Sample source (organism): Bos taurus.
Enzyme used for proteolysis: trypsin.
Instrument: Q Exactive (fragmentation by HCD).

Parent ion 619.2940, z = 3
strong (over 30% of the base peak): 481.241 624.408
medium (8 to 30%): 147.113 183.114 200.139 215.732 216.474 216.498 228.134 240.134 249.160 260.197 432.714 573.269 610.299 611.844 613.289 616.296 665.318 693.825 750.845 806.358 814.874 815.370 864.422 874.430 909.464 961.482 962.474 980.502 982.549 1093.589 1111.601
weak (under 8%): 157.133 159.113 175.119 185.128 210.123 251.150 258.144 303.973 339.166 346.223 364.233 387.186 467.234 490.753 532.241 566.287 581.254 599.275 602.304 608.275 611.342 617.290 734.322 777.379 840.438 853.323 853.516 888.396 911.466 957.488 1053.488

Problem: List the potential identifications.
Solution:
- QVQNGPSPDEMDVQRR (prob. 0.99)

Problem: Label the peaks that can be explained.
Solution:
precursor-H2O+++ 613.289
y12++ 693.825
y14-NH3++ 806.358
y14++ iso1 815.370
y9++ 573.269
y13++ 750.845
y11++ 665.318
a2 200.139
b2 228.134
y14++ 814.874
y1 175.119
y7++ 467.234
y10-NH3++ 608.275
b2-H2O 210.123
b3-NH3 339.166

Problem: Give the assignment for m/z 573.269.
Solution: That peak, m/z 573.269, is y9++: the last 9 residues (PDEMDVQRR), charge 2+.

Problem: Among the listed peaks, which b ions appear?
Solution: b2.

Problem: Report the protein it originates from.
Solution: Ena/VASP-like protein (EVL, A0A3Q1MM84), residues 124 to 139.